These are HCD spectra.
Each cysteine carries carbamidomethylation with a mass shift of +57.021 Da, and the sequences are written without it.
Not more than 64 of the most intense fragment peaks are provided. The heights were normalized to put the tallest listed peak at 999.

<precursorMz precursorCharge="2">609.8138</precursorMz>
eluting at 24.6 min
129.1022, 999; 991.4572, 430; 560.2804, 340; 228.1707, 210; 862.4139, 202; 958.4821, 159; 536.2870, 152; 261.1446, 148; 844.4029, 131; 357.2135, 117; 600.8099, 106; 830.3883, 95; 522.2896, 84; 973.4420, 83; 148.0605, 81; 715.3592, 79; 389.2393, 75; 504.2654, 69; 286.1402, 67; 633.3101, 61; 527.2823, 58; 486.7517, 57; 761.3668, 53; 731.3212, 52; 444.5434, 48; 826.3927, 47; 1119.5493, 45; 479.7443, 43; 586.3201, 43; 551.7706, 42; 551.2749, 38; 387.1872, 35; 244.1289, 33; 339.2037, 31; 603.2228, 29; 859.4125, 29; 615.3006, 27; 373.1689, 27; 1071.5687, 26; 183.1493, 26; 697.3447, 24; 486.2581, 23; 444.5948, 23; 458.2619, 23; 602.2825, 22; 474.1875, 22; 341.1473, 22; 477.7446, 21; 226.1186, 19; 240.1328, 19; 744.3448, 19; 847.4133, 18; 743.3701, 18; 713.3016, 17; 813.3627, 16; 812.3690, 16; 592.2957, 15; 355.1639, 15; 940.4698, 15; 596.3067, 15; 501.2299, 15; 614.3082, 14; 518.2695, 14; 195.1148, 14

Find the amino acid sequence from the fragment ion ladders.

Since the precursor at m/z 609.8138 has charge 2+, its neutral mass is 1217.613 Da.

y ions in order from the C-terminus, measured from water plus a proton (19.018):
y1 148.0605: +129.0427 = E
y2 261.1446: +113.0841 = L/I
y3 389.2393: +128.0947 = K
y4 504.2654: +115.0261 = D
y5 633.3101: +129.0447 = E
y6 761.3668: +128.0567 = Q
y7 862.4139: +101.0471 = T
y8 991.4572: +129.0433 = E
y9 1119.5493: +128.0921 = K
Subtracting the last y ion from MH+: 99.07 = V

b fragments, read from the N-terminus, starting with one proton (1.007):
b2 228.1707: +227.1634 = perhaps K + V (order unknown)
b3 357.2135: +129.0428 = E
b4 458.2619: +101.0484 = T
b5 586.3201: +128.0582 = Q
b6 715.3592: +129.0391 = E
b7 830.3883: +115.0291 = D
b8 958.4821: +128.0938 = K
b9 1071.5687: +113.0866 = L/I
What is left from the last b ion to MH+ less water: 129.04 = E

Match = VKETQEDKLE, mass (calc.) = 1217.614 Da. The mass differences alone cannot distinguish L from I.

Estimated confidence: very strong
Ions assigned:
  148.0605 y1
  261.1446 y2
  389.2393 y3
  504.2654 y4
  633.3101 y5
  761.3668 y6
  862.4139 y7
  991.4572 y8
  1119.5493 y9
  560.2804 y9 2+
  228.1707 b2
  357.2135 b3
  458.2619 b4
  586.3201 b5
  715.3592 b6
  830.3883 b7
  958.4821 b8
  479.7443 b8 2+
  1071.5687 b9
  536.2870 b9 2+
  486.2581 y4-H2O
  615.3006 y5-H2O
  744.3448 y6-NH3
  844.4029 y7-H2O
  973.4420 y8-H2O
  551.2749 y9-H2O 2+
  551.7706 y9-NH3 2+
  339.2037 b3-H2O
  697.3447 b6-H2O
  813.3627 b7-NH3
  940.4698 b8-H2O
  527.2823 b9-H2O 2+
  600.8099 prec-H2O 2+
  244.1289 internal-DK
  355.1639 internal-EDK-H2O
  373.1689 internal-EDK
  501.2299 internal-QEDK